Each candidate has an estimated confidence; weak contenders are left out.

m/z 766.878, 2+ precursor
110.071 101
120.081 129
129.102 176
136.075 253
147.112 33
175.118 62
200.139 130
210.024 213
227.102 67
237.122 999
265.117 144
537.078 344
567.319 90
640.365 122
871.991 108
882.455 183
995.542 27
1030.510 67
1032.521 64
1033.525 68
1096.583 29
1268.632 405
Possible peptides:
- TYGDTLDTVSSFVK (90%)
Modified residues: none
Calculated monoisotopic mass: 1531.7406 Da
Intensity explained: 65%
Bonds covered: 6 of 13
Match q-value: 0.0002
From protein: UPF0337 protein PP_2059 (PP_2059, Q88L76)
Location: 46-59
Organism: Pseudomonas putida
Order taken from the database: T1-Y2, G3-D4, D7-V9, S10-V13
Fragment assignments: 120.081 -> Imm-F; 129.102 -> y1-H2O; 136.075 -> Imm-Y; 147.112 -> y1; 237.122 -> a2; 265.117 -> b2; 567.319 -> y5; 882.455 -> y8; 995.542 -> y9; 1096.583 -> y10; 1268.632 -> y12

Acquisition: Organism of origin: Pseudomonas putida KT2440. Experimental condition: strain: PaW85 (KT2440 isogenic); material: whole cells; genotype: wild type; medium: M9 glucose + casamino acids; time: mid-log phase. The proteins were cleaved with trypsin. Measurements were performed with LTQ Orbitrap XL as the instrument.